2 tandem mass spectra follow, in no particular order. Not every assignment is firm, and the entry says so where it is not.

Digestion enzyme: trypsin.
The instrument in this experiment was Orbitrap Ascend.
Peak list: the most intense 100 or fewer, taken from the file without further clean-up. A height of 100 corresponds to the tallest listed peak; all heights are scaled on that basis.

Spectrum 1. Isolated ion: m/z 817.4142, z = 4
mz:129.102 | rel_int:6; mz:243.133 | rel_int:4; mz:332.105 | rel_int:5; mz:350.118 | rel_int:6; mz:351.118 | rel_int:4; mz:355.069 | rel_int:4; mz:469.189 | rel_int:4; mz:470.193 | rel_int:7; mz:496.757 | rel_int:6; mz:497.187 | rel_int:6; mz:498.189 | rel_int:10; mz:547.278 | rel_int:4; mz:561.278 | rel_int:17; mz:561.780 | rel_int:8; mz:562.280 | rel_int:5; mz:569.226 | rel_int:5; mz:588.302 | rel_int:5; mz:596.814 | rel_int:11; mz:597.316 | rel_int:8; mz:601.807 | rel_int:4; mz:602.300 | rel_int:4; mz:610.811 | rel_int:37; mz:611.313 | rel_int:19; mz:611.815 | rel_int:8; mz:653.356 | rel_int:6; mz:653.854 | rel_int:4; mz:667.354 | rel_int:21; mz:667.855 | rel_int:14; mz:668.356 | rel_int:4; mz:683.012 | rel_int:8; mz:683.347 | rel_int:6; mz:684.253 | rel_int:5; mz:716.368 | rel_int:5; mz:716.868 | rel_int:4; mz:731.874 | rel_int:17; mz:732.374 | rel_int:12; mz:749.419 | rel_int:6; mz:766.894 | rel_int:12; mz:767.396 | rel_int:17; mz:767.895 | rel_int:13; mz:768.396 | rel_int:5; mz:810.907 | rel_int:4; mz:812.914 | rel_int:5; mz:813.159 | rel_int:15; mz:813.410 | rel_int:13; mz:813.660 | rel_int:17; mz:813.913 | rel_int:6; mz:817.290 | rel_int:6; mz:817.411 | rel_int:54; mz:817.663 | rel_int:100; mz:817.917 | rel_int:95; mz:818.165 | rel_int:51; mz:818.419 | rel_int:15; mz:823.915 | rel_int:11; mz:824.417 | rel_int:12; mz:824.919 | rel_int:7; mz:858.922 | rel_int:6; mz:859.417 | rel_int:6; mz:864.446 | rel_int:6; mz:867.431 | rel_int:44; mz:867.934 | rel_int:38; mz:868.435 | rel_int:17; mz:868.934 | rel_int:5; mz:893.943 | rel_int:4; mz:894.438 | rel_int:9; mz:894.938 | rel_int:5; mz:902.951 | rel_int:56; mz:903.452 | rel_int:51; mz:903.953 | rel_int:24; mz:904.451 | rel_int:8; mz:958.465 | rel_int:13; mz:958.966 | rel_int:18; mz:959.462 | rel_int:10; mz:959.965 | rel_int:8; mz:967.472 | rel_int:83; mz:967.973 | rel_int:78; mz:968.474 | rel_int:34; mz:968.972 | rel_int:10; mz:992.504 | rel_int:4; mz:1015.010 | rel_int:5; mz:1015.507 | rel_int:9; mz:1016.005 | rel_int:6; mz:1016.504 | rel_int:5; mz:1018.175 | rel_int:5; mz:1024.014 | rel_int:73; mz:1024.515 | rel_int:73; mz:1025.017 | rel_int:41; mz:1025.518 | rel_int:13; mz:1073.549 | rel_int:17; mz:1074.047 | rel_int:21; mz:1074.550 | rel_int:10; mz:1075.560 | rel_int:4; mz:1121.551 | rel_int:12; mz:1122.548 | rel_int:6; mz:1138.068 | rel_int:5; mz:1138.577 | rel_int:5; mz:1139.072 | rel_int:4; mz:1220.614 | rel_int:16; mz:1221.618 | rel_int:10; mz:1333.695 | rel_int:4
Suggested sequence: none found

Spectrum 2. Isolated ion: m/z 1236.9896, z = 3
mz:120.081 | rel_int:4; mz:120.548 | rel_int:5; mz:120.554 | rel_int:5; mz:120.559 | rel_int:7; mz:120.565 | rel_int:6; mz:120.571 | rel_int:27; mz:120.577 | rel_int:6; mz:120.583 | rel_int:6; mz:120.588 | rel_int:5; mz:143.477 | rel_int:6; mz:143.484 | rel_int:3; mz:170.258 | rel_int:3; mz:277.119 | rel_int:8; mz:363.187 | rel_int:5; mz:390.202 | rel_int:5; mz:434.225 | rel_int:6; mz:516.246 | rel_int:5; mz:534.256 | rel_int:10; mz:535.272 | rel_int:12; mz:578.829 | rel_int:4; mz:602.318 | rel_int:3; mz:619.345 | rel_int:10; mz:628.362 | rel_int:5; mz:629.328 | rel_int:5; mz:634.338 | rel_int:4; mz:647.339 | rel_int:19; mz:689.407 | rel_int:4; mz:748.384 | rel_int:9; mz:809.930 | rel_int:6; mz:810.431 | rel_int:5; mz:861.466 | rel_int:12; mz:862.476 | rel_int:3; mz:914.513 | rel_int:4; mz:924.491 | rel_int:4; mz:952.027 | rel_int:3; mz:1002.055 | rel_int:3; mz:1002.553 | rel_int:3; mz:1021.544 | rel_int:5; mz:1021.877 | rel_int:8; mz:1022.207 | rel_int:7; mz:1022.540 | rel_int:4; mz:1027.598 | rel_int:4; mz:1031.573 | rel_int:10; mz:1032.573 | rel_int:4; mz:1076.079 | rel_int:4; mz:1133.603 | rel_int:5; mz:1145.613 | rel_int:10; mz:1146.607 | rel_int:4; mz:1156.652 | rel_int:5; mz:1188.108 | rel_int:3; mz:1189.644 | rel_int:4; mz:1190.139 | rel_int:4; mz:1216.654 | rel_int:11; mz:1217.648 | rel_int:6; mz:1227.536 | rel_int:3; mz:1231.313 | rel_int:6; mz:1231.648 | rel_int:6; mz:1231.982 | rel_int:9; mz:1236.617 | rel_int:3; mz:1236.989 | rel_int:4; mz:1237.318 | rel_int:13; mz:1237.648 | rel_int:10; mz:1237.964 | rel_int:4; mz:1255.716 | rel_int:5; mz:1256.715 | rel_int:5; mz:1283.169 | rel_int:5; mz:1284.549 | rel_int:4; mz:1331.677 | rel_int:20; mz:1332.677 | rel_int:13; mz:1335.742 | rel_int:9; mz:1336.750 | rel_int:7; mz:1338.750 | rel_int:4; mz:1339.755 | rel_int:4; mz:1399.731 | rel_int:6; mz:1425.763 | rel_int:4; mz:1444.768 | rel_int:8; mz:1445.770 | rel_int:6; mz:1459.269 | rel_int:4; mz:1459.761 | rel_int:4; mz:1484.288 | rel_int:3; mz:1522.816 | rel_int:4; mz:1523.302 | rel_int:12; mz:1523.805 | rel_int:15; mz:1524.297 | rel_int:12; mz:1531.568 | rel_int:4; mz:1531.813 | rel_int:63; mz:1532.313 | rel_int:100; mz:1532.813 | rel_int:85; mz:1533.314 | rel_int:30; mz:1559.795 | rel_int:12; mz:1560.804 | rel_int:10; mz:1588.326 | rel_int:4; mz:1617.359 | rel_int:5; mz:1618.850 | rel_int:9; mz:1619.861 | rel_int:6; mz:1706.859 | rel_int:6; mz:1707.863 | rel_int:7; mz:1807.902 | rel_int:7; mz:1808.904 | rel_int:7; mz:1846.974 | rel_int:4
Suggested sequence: FELSGIPPAPR[Methyl]GVPQIEVTFDVDSNGILNVSAVEK (speculative)
Explained peaks: 120.081 [imm(F)], 277.119 [b2], 390.202 [b3], 516.246 [b5-H2O], 534.256 [b5], 619.345 [a6], 629.328 [b6-H2O], 647.339 [b6], 1002.055 [b19++], 1002.553 [b19++ isotope], 1231.313 [p-NH3+++], 1231.648 [p-NH3+++ isotope], 1231.982 [p-NH3+++ 2nd isotope], 1236.989 [p+++], 1237.318 [p+++ isotope], 1237.648 [p+++ 2nd isotope], 1331.677 [b25-H2O++], 1335.742 [b13], 1336.750 [b13 isotope], 1444.768 [y14], 1445.770 [y14 isotope], 1522.816 [y29-H2O++], 1523.302 [y29-NH3++], 1523.805 [y29-NH3++ isotope], 1524.297 [y29-NH3++ 2nd isotope], 1531.813 [y29++], 1532.313 [y29++ isotope], 1532.813 [y29++ 2nd isotope], 1533.314 [y29++ 3rd isotope], 1559.795 [y15], 1560.804 [y15 isotope], 1706.859 [y16], 1707.863 [y16 isotope], 1807.902 [y17], 1808.904 [y17 isotope]